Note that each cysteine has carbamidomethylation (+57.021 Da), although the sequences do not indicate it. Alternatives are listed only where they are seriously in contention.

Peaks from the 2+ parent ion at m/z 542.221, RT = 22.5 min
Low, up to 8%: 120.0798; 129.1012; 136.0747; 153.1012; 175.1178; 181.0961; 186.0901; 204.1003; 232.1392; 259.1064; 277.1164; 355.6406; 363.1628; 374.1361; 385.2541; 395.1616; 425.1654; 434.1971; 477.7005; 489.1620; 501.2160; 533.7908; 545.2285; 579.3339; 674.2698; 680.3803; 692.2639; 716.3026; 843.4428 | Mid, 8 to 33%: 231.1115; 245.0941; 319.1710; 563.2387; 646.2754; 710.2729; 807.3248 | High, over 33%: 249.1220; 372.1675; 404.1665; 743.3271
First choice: EFPM[+15.9949]EDSGR (confidence 99%)
Mods: oxidation on M4; Molecular formula: C44H66N12O18S; Calculated monoisotopic mass: 1082.4339 Da; Share of listed intensity explained: 88%; Cleavages seen: 8 of 8; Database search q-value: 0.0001; Species: Flavobacterium johnsoniae; Observed mass: 1082.427 Da; Order not fixed by the main ion series: none
Annotated peaks: y7²⁺ = 404.1665; y7-CH4SO²⁺ = 372.1675; a2 = 249.1220; y7-CH4SO = 743.3271; y5 = 563.2387; y7 = 807.3248; y6 = 710.2729; y6-CH4SO = 646.2754; y3 = 319.1710; int. PM[+15.9949] = 245.0941; y4 = 434.1971; Imm-F = 120.0798; y7-H2O²⁺ = 395.1616; int. PM[+15.9949]ED = 489.1620; b2 = 277.1164; y5-H2O = 545.2285; y1 = 175.1178; b2-H2O = 259.1064; int. PM[+15.9949]E = 374.1361; y6²⁺ = 355.6406; y8²⁺ = 477.7005; y6-H2O = 692.2639; y2 = 232.1392
Likely also present: QIYTGHPLR/2 at m/z 542.79, with y3 = 385.2541; y5 = 579.3339; y6 = 680.3803; y7 = 843.4428

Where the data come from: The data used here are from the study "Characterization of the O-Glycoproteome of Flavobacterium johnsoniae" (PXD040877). Organism: Flavobacterium johnsoniae UW101. Experimental condition: strain: UW101; material: soluble fraction; extract: SDS-PAGE gel bands, trypsin digest. Digest: trypsin. Instrument for these spectra: Orbitrap Fusion Lumos.